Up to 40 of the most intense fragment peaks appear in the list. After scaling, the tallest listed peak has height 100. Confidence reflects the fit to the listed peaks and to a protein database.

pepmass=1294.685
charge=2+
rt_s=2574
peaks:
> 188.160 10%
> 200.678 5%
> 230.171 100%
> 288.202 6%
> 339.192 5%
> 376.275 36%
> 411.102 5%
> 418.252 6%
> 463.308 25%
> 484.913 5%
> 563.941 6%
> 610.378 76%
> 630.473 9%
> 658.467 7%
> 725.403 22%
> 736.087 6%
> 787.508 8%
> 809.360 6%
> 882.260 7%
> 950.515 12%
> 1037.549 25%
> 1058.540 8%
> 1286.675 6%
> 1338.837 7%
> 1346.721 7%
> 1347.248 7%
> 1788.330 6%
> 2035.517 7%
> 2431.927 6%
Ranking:
#1 [TMT6plex]-AK[TMT6plex]EFGASEC[Carbamidomethyl]ISPQDFSK[TMT6plex], probability 99%
PTMs: a TMT 6/10/11-plex tag on the N-terminus, a TMT 6/10/11-plex tag on K2, carbamidomethylation on C9 and a TMT 6/10/11-plex tag on K17 | Share of listed intensity explained: 72% | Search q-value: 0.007 | Protein: Alcohol dehydrogenase class-3 (Adh5, P28474) | Species: Mus musculus | Observed mass: 2587.355 Da | Residues the ladder does not order: A1-K2, F4-I10, P12-Q13
Fragment annotation:
* 376.275 = y1
* 463.308 = y2
* 610.378 = y3
* 725.403 = y4
* 950.515 = y6
* 1037.549 = y7
* 658.467 = b2
* 787.508 = b3
* 630.473 = a2
* 230.171 = tag ion

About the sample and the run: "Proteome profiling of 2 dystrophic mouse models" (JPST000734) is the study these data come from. Sampled organism(s): Mus musculus. The sample: strain: C57BL/6 background; material: tibialis anterior muscle; health: mixed: healthy and Duchenne muscular dystrophy models; time: 80 weeks of age; multiplexed genotypes: wild type, mdx, mdx52 (3 mice each); fraction: IEF fraction 58. Enzyme used for proteolysis: trypsin. Data were collected with HCD fragmentation on Q Exactive.